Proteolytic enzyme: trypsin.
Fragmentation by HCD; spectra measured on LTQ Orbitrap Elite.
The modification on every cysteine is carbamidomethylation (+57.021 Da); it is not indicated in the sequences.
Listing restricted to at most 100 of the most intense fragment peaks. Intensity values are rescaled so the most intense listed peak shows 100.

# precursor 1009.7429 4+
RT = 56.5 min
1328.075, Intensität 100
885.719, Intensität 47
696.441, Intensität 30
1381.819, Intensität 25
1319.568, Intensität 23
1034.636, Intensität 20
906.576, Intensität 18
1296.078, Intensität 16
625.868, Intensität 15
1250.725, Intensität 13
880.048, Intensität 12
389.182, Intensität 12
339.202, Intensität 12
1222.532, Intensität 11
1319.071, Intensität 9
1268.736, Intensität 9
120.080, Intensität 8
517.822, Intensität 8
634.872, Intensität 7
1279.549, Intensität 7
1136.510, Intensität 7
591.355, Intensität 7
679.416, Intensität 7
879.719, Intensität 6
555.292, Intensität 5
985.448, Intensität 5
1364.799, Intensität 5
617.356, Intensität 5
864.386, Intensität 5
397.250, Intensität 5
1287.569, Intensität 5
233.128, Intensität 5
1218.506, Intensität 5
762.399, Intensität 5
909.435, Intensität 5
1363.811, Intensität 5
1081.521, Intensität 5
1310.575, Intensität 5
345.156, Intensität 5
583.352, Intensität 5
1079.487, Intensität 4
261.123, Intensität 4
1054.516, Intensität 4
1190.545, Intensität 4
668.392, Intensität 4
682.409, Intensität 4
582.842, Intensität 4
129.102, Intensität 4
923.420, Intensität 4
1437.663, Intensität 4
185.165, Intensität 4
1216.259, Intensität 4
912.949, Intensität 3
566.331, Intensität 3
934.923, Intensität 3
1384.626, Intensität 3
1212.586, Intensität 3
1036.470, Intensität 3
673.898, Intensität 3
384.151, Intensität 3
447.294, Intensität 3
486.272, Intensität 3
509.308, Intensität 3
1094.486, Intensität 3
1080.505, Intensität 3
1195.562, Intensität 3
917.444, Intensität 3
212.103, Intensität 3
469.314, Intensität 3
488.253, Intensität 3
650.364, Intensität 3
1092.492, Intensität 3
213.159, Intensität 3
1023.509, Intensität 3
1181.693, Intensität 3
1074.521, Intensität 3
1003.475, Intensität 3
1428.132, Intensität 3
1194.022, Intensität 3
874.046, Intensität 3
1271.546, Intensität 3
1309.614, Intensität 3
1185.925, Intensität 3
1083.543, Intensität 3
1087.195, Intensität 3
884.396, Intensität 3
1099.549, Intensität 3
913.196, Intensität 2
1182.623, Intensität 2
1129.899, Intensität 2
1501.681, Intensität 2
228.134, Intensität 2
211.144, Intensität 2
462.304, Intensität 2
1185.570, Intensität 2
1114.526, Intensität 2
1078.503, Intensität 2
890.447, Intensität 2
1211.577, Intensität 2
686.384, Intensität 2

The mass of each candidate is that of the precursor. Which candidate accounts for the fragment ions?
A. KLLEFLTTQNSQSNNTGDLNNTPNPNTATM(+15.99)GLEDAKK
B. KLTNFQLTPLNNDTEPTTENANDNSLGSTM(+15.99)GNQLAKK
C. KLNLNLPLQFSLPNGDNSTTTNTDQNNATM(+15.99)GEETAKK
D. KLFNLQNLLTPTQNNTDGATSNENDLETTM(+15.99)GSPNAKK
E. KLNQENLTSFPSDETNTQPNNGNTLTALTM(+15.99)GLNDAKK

C. The number of matched b and y ions is 2 for A, 0 for B, 33 for C, 0 for D and 2 for E.

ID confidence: 99%
Peak identities: 447.294 y4 | 762.399 y7 | 909.435 y8 | 1081.521 y10 | 1195.562 y11 | 1309.614 y12 | 1437.663 y13 | 884.396 y16++ | 934.923 y17++ | 985.448 y18++ | 1079.487 y20++ | 1136.510 y21++ | 1194.022 y22++ | 1222.532 y23++ | 1279.549 y24++ | 1328.075 y25++ | 885.719 y25+++ | 1384.626 y26++ | 923.420 y26+++ | 1428.132 y27++ | 1501.681 y28++ | 469.314 b4 | 583.352 b5 | 696.441 b6 | 397.250 b7++ | 906.576 b8 | 1034.636 b9 | 517.822 b9++ | 1181.693 b10 | 591.355 b10++ | 1268.736 b11 | 634.872 b11++ | 1381.819 b12 | 129.102 y1-H2O | 1296.078 y25-CH4SO++ | 1319.071 y25-H2O++ | 1319.568 y25-NH3++ | 339.202 b3-NH3 | 566.331 b5-NH3 | 679.416 b6-NH3 | 509.308 b9-NH3++ | 582.842 b10-NH3++ | 1250.725 b11-H2O | 625.868 b11-H2O++ | 1363.811 b12-H2O | 1364.799 b12-NH3 | 682.409 b12-H2O++ | 211.144 int(LP) | 212.103 int(PN) | 228.134 int(LN) | 384.151 int(PNGD) | 486.272 int(PLQF) | 686.384 int(PLQFSL) | 120.080 imm F